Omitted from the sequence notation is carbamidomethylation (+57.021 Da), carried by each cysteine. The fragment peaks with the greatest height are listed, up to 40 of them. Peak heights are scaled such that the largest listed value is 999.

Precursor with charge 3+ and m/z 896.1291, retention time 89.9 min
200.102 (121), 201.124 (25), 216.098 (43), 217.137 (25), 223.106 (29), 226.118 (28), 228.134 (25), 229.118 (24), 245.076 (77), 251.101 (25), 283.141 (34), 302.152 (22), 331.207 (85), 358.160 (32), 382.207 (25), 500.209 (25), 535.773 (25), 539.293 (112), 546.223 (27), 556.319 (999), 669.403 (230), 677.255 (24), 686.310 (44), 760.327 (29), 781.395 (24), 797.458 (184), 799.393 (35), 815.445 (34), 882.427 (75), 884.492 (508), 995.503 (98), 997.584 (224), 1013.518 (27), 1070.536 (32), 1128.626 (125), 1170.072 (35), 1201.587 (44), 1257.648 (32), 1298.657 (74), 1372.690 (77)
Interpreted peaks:
y3	331.21
y5	556.32
y6	669.40
y7	797.46
y8	884.49
y9	997.58
y10	1128.63
y11	1257.65
y12	1372.69
b2	200.10
b5	500.21
b7	686.31
b8	799.39
b10	1013.52
b11	1070.54
b12	1201.59
y5-NH3	539.29
b9-H2O	882.43
b10-H2O	995.50
IS internal	201.12
SQ internal	216.10
PQ internal	226.12
ID internal	229.12
DE internal	245.08
PQG internal	283.14
IGM internal	302.15
IDE internal	358.16
PQGV internal	382.21
Sequence: AQQGDSVLTIGMIDEMISQIPQGVR
Conf.: probable, 90%
Modified residues: none; Monoisotopic mass: 2685.3466 Da; Precursor mass error: +7.0 ppm; Explained intensity: 90%; Bond coverage: 16 of 24; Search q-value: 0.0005; Organism: Dreissena polymorpha; Precursor neutral mass: 2685.365 Da

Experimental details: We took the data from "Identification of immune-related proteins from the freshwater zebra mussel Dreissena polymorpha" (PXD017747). This sample is of Dreissena polymorpha origin. Peptides were generated by digestion with trypsin. Instrument = Q Exactive HF.